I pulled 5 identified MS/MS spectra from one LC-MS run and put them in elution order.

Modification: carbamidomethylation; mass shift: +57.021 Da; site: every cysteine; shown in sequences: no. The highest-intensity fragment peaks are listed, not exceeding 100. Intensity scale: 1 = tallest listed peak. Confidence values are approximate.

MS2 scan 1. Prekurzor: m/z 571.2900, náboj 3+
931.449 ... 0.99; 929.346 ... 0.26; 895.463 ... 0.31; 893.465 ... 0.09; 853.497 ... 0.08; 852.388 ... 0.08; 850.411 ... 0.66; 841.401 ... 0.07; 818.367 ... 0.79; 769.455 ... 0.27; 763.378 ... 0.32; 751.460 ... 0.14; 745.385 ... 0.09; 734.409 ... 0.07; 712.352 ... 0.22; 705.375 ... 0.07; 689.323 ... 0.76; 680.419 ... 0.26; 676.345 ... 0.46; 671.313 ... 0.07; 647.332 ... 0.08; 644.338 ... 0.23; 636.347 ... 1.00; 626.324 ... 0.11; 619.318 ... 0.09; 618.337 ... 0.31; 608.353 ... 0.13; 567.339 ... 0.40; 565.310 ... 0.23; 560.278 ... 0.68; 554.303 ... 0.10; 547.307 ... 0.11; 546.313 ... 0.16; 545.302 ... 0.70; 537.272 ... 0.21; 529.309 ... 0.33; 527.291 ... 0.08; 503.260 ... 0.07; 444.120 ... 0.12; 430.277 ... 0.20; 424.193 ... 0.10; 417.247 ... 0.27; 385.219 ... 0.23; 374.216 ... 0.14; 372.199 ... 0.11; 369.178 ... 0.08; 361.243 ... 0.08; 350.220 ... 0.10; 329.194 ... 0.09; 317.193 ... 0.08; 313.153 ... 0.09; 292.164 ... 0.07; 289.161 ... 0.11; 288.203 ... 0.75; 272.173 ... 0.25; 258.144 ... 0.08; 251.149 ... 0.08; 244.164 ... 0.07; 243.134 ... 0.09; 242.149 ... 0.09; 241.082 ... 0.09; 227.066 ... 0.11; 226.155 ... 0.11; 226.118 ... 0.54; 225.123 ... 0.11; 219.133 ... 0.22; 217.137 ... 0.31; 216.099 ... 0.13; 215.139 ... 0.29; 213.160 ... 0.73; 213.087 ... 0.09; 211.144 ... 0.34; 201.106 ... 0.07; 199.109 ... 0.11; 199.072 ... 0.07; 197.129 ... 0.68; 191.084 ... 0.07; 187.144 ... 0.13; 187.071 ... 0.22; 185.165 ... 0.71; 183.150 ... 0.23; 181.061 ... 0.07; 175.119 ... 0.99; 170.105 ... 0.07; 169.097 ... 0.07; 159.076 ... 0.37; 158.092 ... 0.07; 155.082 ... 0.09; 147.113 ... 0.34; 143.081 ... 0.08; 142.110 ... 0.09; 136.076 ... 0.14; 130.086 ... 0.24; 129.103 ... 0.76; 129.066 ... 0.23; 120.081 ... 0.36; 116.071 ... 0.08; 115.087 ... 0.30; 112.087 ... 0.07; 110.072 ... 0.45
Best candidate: VLHSQAPQSSMQEIR as its M+1 isotope [highly likely, 85%]
Modified residues: none | Intensity explained: 34% | Protein's organism: Homo sapiens | Observed mass: 1710.848 Da (M+1 peak)
Fragment ions: 110.072 is imm(H) | 112.087 is imm(R-NH3) | 158.092 is y1-NH3 | 175.119 is y1 | 185.165 is a2 | 213.160 is b2 | 288.203 is y2 | 313.153 is int PQS | 350.220 is b3 | 417.247 is y3 | 424.193 is int HSQA | 527.291 is y4-H2O | 545.302 is y4 | 565.310 is b5 | 608.353 is a6 | 618.337 is b6-H2O | 619.318 is b6-NH3 | 636.347 is b6 | 676.345 is y5 | 763.378 is y6 | 850.411 is y7

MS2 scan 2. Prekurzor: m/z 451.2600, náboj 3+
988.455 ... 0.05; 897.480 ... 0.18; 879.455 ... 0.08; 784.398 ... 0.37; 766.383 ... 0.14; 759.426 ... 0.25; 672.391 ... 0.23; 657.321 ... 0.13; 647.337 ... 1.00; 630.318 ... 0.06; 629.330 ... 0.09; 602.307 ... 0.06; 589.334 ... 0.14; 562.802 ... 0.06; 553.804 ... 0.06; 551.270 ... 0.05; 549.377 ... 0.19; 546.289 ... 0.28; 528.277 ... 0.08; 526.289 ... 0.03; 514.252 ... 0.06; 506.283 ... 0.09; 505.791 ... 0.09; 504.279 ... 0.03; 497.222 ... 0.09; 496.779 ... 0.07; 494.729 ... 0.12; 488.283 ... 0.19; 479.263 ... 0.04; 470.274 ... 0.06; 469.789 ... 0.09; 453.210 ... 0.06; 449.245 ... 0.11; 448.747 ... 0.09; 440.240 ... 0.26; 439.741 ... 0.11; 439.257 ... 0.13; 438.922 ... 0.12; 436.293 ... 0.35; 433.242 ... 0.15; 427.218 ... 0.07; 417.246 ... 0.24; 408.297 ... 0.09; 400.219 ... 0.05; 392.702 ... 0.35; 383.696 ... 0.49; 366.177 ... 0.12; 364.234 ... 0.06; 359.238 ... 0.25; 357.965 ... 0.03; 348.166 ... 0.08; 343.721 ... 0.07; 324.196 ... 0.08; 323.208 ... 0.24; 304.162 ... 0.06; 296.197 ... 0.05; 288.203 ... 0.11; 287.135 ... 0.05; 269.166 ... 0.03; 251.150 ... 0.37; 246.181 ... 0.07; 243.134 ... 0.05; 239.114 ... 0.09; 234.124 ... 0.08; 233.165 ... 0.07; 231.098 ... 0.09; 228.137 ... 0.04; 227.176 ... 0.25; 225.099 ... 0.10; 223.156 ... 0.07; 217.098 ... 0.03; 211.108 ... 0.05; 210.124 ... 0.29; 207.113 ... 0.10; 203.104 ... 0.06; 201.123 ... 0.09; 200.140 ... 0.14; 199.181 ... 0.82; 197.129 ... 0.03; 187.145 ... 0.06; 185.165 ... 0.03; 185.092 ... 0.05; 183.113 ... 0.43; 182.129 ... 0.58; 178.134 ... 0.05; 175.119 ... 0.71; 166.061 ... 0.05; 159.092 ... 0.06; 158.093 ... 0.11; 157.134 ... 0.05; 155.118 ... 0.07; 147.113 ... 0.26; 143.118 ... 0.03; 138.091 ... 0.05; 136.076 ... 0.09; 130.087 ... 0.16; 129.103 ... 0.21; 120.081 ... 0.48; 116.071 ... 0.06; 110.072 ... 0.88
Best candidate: QVILLHTELER as its M+1 isotope [highly likely, 90%]
Modified residues: none | Intensity explained: 57% | Protein's organism: Homo sapiens | Observed mass: 1350.758 Da (M+1 peak)
Fragment ions: 110.072 is imm(H) | 158.093 is y1-NH3 | 175.119 is y1 | 199.181 is int IL-CO | 200.140 is a2 | 203.104 is int TE-CO | 210.124 is b2-H2O | 211.108 is b2-NH3 | 223.156 is int LH-CO | 227.176 is int IL | 228.137 is b2 | 231.098 is int TE | 239.114 is int HT | 243.134 is int EL | 251.150 is int LH | 287.135 is y2-NH3 | 304.162 is y2 | 323.208 is b3-H2O | 324.196 is b3-NH3 | 343.721 is b6-H2O^2 | 364.234 is int LLH | 383.696 is y6-H2O^2 | 392.702 is y6^2 | 400.219 is y3-NH3 | 417.246 is y3 | 436.293 is b4-H2O | 440.240 is y7-H2O^2 | 449.245 is y7^2 | 496.779 is y8-H2O^2 | 505.791 is y8^2 | 528.277 is y4-H2O | 546.289 is y4 | 549.377 is b5-H2O | 629.330 is y5-H2O | 647.337 is y5 | 766.383 is y6-H2O | 784.398 is y6 | 897.480 is y7

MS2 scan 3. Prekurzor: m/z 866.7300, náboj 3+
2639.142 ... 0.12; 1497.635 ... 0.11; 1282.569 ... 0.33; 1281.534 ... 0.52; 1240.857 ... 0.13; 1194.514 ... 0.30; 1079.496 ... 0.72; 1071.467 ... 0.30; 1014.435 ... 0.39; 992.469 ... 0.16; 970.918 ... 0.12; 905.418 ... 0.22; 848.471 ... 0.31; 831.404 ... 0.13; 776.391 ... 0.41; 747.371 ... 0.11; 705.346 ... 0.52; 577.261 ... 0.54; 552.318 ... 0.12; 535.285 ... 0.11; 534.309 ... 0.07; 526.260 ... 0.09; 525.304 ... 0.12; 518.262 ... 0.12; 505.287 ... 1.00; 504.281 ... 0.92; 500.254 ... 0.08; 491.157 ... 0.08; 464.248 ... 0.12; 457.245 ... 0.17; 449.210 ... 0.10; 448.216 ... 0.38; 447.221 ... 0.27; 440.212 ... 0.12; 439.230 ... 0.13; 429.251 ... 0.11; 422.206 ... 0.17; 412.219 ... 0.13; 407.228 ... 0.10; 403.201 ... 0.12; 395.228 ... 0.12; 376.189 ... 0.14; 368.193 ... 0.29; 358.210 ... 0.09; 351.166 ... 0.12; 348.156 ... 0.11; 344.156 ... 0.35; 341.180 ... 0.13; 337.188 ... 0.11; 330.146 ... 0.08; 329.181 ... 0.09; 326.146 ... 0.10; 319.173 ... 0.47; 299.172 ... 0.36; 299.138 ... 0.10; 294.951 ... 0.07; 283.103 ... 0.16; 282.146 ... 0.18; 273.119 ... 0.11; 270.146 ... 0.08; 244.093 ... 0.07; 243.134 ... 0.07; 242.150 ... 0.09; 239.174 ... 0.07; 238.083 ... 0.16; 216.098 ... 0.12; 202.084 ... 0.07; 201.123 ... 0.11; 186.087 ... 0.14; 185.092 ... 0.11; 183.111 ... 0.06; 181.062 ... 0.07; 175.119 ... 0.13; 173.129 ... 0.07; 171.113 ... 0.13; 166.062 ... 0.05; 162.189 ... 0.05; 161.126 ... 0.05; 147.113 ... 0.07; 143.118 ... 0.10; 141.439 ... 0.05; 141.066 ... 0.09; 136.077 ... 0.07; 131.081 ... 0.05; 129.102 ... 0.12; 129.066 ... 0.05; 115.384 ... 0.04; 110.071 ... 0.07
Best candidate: ASQGLLSSIENSESDSSEAKEEGSR as its M+1 isotope [highly likely, 90%]
Modified residues: none | Intensity explained: 43% | Protein's organism: Homo sapiens | Observed mass: 2597.168 Da (M+1 peak)
Fragment ions: 131.081 is a2 | 141.066 is b2-H2O | 175.119 is y1 | 216.098 is y4-NH3^2 | 273.119 is int SQG | 299.172 is int QGL | 319.173 is y3 | 326.146 is b4-H2O | 329.181 is int EAK | 344.156 is b4 | 439.230 is b5-H2O | 440.212 is b5-NH3 | 448.216 is y4 | 457.245 is b5 | 552.318 is b6-H2O | 577.261 is y5 | 705.346 is y6 | 776.391 is y7 | 905.418 is y8 | 970.918 is y18^2 | 992.469 is y9 | 1014.435 is y19^2 | 1079.496 is y10 | 1194.514 is y11 | 1281.534 is y12 | 1497.635 is y14

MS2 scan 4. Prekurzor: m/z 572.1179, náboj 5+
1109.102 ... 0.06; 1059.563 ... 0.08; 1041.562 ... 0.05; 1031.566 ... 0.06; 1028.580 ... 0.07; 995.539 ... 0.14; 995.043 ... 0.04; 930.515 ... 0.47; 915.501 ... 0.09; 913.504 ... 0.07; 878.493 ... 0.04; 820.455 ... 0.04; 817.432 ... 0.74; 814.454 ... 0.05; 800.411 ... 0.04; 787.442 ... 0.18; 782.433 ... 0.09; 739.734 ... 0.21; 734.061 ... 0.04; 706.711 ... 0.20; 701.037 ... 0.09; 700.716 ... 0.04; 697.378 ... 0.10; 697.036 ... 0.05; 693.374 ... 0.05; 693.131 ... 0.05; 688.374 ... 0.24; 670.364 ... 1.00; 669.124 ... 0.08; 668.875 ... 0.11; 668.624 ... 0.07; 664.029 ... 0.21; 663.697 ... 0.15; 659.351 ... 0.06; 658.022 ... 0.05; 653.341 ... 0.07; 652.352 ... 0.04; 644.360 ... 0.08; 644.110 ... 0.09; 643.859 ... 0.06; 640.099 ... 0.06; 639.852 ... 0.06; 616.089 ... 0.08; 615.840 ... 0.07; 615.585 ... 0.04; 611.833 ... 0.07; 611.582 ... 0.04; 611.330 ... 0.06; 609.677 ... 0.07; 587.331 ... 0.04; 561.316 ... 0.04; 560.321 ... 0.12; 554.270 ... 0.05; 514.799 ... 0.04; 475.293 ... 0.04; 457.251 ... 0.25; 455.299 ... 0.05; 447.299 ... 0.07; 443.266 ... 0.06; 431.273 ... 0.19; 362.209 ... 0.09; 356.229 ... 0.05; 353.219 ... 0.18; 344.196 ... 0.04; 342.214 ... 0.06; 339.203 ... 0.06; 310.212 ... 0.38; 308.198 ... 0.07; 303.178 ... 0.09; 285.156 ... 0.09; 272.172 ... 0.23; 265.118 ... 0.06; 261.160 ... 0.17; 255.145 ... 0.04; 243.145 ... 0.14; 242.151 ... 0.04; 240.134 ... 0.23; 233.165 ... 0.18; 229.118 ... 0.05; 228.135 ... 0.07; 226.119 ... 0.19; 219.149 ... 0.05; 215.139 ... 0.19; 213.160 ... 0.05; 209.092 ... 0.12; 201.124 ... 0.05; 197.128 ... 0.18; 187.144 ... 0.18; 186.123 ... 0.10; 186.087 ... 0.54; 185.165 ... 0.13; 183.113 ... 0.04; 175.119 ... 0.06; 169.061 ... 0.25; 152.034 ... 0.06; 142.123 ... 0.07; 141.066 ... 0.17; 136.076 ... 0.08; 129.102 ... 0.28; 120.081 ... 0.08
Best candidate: ANVLNKVEYAQQRWKLQVQEQRK [almost certain, 99%]
Modified residues: none | Error: +0.4 ppm | Intensity explained: 37% | Protein's organism: Homo sapiens | Observed mass: 2855.553 Da
Fragment ions: 129.102 is y1-H2O | 136.076 is imm(Y) | 169.061 is b2-NH3 | 186.087 is b2 | 285.156 is b3 | 342.214 is int NKV | 356.229 is int LNK | 431.273 is y3 | 455.299 is int VLNK | 514.799 is y8^2 | 560.321 is y4 | 663.697 is y15^3 | 664.029 is y15^3 13C | 670.364 is y5-H2O | 688.374 is y5 | 706.711 is y16^3 | 739.734 is y17^3 | 782.433 is y18^3 | 787.442 is y6 | 820.455 is y19^3 | 913.504 is y14^2 | 915.501 is y7 | 995.043 is y15^2 | 1028.580 is y8 | 1059.563 is y16^2 | 1109.102 is y17^2

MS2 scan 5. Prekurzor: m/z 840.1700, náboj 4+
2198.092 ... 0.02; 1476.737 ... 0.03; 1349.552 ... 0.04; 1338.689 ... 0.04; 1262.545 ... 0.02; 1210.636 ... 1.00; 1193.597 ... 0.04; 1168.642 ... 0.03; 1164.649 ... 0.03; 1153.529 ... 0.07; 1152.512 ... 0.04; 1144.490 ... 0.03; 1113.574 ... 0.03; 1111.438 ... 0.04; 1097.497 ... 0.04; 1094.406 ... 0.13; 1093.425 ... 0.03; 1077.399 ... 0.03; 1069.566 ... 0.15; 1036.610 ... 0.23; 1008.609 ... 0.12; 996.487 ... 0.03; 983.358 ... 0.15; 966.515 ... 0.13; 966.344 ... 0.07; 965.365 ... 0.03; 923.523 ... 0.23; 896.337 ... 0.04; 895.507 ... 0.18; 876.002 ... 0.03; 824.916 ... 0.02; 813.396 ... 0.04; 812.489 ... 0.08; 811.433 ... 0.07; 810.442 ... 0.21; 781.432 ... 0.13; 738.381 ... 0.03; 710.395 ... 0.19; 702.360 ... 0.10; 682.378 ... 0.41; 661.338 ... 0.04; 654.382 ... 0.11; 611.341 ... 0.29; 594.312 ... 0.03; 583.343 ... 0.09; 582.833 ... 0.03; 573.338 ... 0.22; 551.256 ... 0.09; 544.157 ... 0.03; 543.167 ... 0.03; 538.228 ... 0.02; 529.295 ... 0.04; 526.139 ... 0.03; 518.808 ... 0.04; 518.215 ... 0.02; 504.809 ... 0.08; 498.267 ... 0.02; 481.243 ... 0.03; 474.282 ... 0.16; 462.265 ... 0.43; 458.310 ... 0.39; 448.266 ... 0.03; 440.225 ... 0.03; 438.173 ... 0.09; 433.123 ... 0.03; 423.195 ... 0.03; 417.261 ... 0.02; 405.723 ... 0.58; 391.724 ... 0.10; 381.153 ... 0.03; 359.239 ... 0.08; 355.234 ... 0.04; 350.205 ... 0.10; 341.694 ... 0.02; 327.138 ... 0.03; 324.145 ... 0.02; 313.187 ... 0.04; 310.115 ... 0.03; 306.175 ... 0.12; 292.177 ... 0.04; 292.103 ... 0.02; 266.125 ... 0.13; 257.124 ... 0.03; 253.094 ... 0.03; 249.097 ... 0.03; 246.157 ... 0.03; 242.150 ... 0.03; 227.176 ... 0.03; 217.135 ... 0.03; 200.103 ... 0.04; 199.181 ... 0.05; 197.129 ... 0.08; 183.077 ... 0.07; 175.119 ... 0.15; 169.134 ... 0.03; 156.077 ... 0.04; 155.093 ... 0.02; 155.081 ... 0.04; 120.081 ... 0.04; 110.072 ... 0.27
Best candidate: RLFGHAQLIQSDDDIGDHQPFANAHDVLAR as its M+1 isotope [highly likely, 90%]
Modified residues: none | Intensity explained: 71% | Protein's organism: Homo sapiens | Observed mass: 3356.651 Da (M+1 peak)
Fragment ions: 110.072 is imm(H) | 120.081 is imm(F) | 175.119 is y1 | 199.181 is int LI-CO | 200.103 is int AQ | 227.176 is int LI | 242.150 is int QL | 246.157 is y2 | 253.094 is int DH | 257.124 is int ANA | 266.125 is int HQ | 306.175 is b5^2 | 310.115 is int GDH | 313.187 is int AQL | 341.694 is b6^2 | 355.234 is int QLI | 359.239 is y3 | 381.153 is int DHQ | 405.723 is b7^2 | 417.261 is b3 | 433.123 is int SDDD | 438.173 is int GDHQ | 458.310 is y4 | 462.265 is b8^2 | 474.282 is b4 | 518.808 is b9^2 | 573.338 is y5 | 582.833 is b10^2 | 583.343 is a5 | 594.312 is b5-NH3 | 611.341 is b5 | 654.382 is a6 | 661.338 is y12-NH3^2 | 682.378 is b6 | 710.395 is y6 | 738.381 is y13^2 | 781.432 is y7 | 810.442 is b7 | 923.523 is b8 | 966.515 is y9 | 1008.609 is a9 | 1036.610 is b9 | 1113.574 is y10 | 1152.512 is y21-NH3^2 | 1193.597 is y11-NH3 | 1210.636 is y11 | 1338.689 is y12

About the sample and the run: Sample organism: Homo sapiens. For digestion, trypsin was used. The technique used to fragment the peptides was HCD.